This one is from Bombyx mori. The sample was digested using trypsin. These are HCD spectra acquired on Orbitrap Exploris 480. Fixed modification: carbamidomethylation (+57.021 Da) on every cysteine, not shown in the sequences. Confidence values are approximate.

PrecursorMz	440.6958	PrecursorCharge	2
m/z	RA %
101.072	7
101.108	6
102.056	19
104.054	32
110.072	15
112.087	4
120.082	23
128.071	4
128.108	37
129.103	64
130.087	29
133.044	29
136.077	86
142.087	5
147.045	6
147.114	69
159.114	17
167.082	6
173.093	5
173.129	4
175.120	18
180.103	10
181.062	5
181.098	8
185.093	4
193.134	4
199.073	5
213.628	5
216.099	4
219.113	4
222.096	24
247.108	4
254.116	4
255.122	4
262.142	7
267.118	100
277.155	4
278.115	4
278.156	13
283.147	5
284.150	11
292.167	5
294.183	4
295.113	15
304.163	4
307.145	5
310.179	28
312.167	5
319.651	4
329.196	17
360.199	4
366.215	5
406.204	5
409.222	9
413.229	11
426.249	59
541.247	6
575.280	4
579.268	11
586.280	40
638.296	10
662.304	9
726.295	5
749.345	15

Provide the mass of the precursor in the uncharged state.
With 1.00728 as the proton mass, (m/z − 1.00728) × 2 = 879.377 Da.

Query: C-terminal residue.
Arginine (R).

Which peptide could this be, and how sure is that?
MYCPPGR
Est. probability: 0.99

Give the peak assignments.
| m/z | ion |
|---|---|
| 175.12 | y1 |
| 329.20 | y3 |
| 426.25 | y4 |
| 213.63 | y4^2 |
| 586.28 | y5 |
| 749.35 | y6 |
| 295.11 | b2 |
| 312.17 | y3-17 |
| 409.22 | y4-17 |
| 267.12 | a2 |
| 104.05 | Imm-M |
| 112.09 | Imm-R-17 |
| 133.04 | Imm-C(cam) |
| 136.08 | Imm-Y |

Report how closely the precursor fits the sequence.
The calculated m/z comes out at 440.6938, for an error of +4.4 ppm.

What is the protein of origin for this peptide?
Uncharacterized protein (A0A8R2M9B7), residues 79 to 85; it is shared, with other genes numbering 1.

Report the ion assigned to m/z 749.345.
m/z 749.345 is labelled y6, which refers to the last 6 residues (YCPPGR), charge 1+.